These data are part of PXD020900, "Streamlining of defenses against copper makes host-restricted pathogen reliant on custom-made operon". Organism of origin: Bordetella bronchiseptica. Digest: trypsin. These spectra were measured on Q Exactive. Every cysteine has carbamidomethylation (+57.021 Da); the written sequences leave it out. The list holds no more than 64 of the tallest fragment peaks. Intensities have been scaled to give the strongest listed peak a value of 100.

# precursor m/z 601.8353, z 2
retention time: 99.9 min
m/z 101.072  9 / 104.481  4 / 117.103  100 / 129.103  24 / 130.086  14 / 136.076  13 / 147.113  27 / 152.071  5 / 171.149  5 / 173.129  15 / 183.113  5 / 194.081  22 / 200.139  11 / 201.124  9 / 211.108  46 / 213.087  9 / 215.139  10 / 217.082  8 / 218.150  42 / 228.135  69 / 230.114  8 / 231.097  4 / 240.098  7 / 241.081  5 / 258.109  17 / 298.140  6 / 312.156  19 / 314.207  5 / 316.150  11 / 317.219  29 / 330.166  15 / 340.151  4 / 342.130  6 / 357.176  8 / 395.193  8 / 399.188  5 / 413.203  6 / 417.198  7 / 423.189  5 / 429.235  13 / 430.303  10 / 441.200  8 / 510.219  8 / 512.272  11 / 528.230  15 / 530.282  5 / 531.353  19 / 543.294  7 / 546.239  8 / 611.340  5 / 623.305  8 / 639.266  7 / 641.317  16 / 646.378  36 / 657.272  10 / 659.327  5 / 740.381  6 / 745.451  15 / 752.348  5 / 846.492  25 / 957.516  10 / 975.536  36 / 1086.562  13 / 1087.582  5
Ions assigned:
- 101.072: imm(Q)
- 129.103: y1-18
- 130.086: y1-17
- 147.113: y1
- 200.139: a2
- 201.124: y2-17
- 211.108: b2-17
- 213.087: int. ET-18
- 215.139: int. TL
- 217.082: int. DT
- 218.150: y2
- 228.135: b2
- 230.114: int. QE-28
- 231.097: int. ET
- 240.098: int. QE-18
- 258.109: int. QE
- 298.140: int. TVD-18
- 312.156: int. ETV-18
- 314.207: int. TLV
- 316.150: int. TVD
- 317.219: y3
- 330.166: int. ETV
- 340.151: b3-17
- 357.176: b3
- 417.198: int. TVDT
- 429.235: int. VDTL
- 430.303: y4
- 441.200: b4-17
- 531.353: y5
- 543.294: y10-18^2+
- 646.378: y6
- 745.451: y7
- 846.492: y8
- 975.536: y9
- 1086.562: y10-17
Putative IDs:
1) VQETVDTLVAK (0.99)
Elemental formula: C52H91N13O19; Calculated mass: 1201.6554 Da; Precursor mass error: +0.5 ppm; Matched intensity: 65%; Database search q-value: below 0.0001; Observed mass: 1201.656 Da